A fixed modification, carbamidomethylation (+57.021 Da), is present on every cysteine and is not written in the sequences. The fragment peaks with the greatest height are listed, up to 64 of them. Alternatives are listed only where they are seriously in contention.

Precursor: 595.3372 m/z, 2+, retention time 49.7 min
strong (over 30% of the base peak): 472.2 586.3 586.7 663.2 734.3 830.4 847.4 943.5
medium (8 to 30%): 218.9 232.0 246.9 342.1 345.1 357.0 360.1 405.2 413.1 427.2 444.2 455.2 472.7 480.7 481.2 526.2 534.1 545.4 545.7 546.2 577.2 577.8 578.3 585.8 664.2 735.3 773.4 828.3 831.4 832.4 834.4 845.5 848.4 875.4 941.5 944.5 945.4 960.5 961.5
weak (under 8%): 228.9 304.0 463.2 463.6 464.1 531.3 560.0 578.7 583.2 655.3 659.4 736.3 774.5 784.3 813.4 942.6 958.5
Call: VFIGNNTVIGR, probability 99%
Chemical formula: C53H88N16O15 | Intensity explained: 48% | Residues the ladder does not order: G10-R11
Peak assignments: 232.0 = y2, 345.1 = y3, 444.2 = y4, 545.4 = y5, 659.4 = y6, 773.4 = y7, 830.4 = y8, 943.5 = y9, 472.2 = y9²⁺, 545.7 = y10²⁺, 246.9 = b2, 360.1 = b3, 531.3 = b5, 845.5 = b8, 958.5 = b9, 427.2 = y4-NH3, 813.4 = y8-NH3, 463.2 = y9-H2O²⁺, 228.9 = b2-H2O, 342.1 = b3-H2O, 828.3 = b8-NH3, 941.5 = b9-NH3, 586.3 = precursor-H2O²⁺, 774.5 = y7+i, 831.4 = y8+i, 942.6 = b9-NH3+i, 944.5 = y9+i

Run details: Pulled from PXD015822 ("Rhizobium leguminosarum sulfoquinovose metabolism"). The sample was taken from Rhizobium cf. leguminosarum. Recorded for this sample: material: whole cell lysate; treatment: sulfoquinovose. Proteins were digested with trypsin. The spectra come from LTQ Orbitrap Elite, and fragmentation was by CID. Expect fragment mass errors of up to 0.5 m/z.